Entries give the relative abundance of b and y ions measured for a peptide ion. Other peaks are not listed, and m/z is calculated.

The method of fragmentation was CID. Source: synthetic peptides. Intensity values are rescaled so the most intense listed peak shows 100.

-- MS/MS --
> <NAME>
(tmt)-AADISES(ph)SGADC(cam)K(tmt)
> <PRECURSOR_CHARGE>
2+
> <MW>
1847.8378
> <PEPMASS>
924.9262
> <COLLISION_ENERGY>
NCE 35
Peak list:
[301.207,4] = b1
[372.244,4] = b2
[376.276,8] = y1
[487.271,41] = b3
[536.306,50] = y2
[581.736,2] = y8++
[600.355,15] = b4
[651.333,7] = y3
[681.794,4] = y10++
[687.387,5] = b5
[722.370,3] = y4
[774.826,1] = y12++
[779.392,7] = y5
[816.430,17] = b6
[866.424,100] = y6
[1033.422,5] = y7
[1127.482,2] = b9
[1198.519,3] = b10
[1249.497,7] = y9
[1313.546,20] = b11
[1362.581,12] = y10
[1473.577,2] = b12
[1477.608,1] = y11
[1548.645,1] = y12

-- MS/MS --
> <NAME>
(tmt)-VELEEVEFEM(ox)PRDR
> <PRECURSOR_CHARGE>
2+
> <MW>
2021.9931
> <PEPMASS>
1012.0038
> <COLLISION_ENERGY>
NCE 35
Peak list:
[329.239,2] = b1
[458.281,18] = b2
[543.300,10] = y4
[548.248,5] = y8++
[571.365,8] = b3
[662.304,5] = y10++
[690.335,20] = y5
[700.408,27] = b4
[783.367,10] = y12++
[829.450,35] = b5
[847.888,5] = y13++
[867.435,2] = b12++
[924.948,100] = b13++
[928.519,15] = b6
[966.446,30] = y7
[1057.562,58] = b7
[1194.557,10] = y9
[1204.630,12] = b8
[1323.600,20] = y10
[1333.672,50] = b9
[1480.708,12] = b10
[1565.726,10] = y12
[1733.862,5] = b12
[1848.889,65] = b13

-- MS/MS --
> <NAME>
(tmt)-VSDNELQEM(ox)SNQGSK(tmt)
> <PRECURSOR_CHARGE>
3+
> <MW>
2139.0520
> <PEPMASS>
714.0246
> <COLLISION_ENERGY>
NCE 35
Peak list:
[324.698,3] = y4++
[329.239,3] = b1
[376.276,49] = y1
[381.719,3] = y5++
[416.271,6] = b2
[425.235,6] = y6++
[463.308,31] = y2
[498.753,11] = y7++
[520.329,100] = y3
[531.298,6] = b3
[563.274,17] = y8++
[627.303,23] = y9++
[645.341,11] = b4
[648.388,28] = y4
[683.845,35] = y10++
[748.367,6] = y11++
[762.431,17] = y5
[774.383,31] = b5
[805.388,5] = y12++
[849.463,25] = y6
[887.467,54] = b6
[906.418,5] = y14++
[996.498,8] = y7
[1015.526,43] = b7
[1125.541,5] = y8
[1144.568,18] = b8
[1253.599,2] = y9
[1291.604,9] = b9
[1378.636,3] = b10
[1492.679,2] = b11

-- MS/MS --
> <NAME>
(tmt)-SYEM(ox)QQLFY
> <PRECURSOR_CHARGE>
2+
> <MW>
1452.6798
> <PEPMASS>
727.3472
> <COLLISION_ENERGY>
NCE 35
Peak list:
[329.150,41] = y2
[442.234,9] = y3
[570.292,5] = y4
[609.308,5] = b3
[756.344,9] = b4
[884.402,9] = b5
[1012.461,32] = b6
[1125.545,100] = b7

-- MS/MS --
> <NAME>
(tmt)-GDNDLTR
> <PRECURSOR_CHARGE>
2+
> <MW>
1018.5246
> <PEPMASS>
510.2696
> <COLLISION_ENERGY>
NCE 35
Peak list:
[175.119,12] = y1
[276.167,3] = y2
[287.192,2] = b1
[309.664,3] = y5++
[389.251,75] = y3
[402.219,36] = b2
[504.278,4] = y4
[516.262,2] = b3
[618.321,35] = y5
[631.289,100] = b4
[733.348,1] = y6
[744.373,19] = b5
[845.420,14] = b6

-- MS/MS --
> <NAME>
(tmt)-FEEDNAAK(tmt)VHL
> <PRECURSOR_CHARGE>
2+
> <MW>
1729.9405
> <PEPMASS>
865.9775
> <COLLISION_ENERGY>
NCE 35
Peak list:
[269.161,2] = y2
[368.229,1] = y3
[377.239,5] = b1
[506.281,14] = b2
[613.341,1] = y9++
[635.324,16] = b3
[677.862,1] = y10++
[682.367,56] = b8++
[725.487,11] = y4
[731.901,44] = b9++
[750.351,81] = b4
[796.524,7] = y5
[800.430,100] = b10++
[935.431,6] = b6
[981.604,58] = y7
[1006.468,7] = b7
[1096.631,13] = y8
[1225.674,8] = y9
[1354.716,5] = y10
[1363.726,7] = b8
[1462.794,7] = b9

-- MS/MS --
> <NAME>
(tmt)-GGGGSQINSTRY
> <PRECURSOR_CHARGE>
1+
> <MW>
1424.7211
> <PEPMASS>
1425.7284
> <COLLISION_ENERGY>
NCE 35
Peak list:
[458.256,2] = b4
[526.262,2] = y4
[545.288,7] = b5
[640.305,5] = y5
[673.347,47] = b6
[753.389,8] = y6
[786.431,37] = b7
[881.448,8] = y7
[900.474,48] = b8
[968.480,6] = y8
[987.506,31] = b9
[1025.501,8] = y9
[1082.522,6] = y10
[1088.553,25] = b10
[1139.544,15] = y11
[1244.654,100] = b11

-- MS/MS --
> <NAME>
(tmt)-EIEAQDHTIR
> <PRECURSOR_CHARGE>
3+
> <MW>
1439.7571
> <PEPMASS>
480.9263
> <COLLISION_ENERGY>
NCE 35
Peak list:
[175.119,9] = y1
[263.658,29] = y4++
[288.203,9] = y2
[321.172,10] = y5++
[359.213,8] = b1
[385.201,3] = y6++
[389.251,40] = y3
[420.720,55] = y7++
[472.297,21] = b2
[526.310,49] = y4
[541.783,5] = y9++
[577.288,9] = b8++
[601.339,100] = b3
[633.830,7] = b9++
[641.337,47] = y5
[672.377,34] = b4
[769.395,7] = y6
[800.435,10] = b5
[840.432,4] = y7
[915.462,22] = b6

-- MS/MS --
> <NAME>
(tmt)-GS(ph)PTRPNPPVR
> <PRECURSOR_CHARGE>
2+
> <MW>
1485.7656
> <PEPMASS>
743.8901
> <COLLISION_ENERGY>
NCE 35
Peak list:
[287.192,4] = b1
[453.226,1] = b6++
[454.190,11] = b2
[468.293,22] = y4
[510.247,1] = b7++
[517.299,12] = y9++
[551.243,5] = b3
[582.336,4] = y5
[600.798,3] = y10++
[607.300,6] = b9++
[652.290,8] = b4
[656.834,9] = b10++
[679.389,100] = y6
[808.392,36] = b5
[835.490,14] = y7
[905.444,1] = b6
[1019.487,18] = b7
[1033.590,38] = y9
[1200.589,2] = y10
[1213.593,1] = b9
[1312.661,10] = b10

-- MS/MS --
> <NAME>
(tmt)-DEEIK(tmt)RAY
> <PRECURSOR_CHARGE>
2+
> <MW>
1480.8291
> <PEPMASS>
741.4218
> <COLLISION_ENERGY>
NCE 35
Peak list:
[345.197,14] = b1
[409.219,2] = y3
[440.284,4] = y5++
[474.240,7] = b2
[504.806,9] = y6++
[537.316,3] = b5++
[569.327,100] = y7++
[603.282,11] = b3
[615.366,22] = b6++
[650.885,13] = b7++
[716.366,3] = b4
[766.477,4] = y4
[879.561,11] = y5
[1008.604,7] = y6
[1073.624,2] = b5
[1137.646,12] = y7

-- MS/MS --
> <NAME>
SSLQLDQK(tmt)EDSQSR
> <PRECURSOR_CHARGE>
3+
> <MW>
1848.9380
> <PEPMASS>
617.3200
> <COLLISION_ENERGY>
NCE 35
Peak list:
[262.151,2] = y2
[288.155,2] = b3
[390.210,3] = y3
[416.214,7] = b4
[477.242,13] = y4
[529.298,10] = b5
[539.788,17] = y7++
[565.324,21] = b8++
[592.269,15] = y5
[603.817,25] = y8++
[629.846,4] = b9++
[644.325,5] = b6
[661.331,100] = y9++
[687.359,10] = b10++
[717.873,100] = y10++
[721.311,26] = y6
[730.875,3] = b11++
[772.384,8] = b7
[781.902,60] = y11++
[794.904,3] = b12++
[838.444,18] = y12++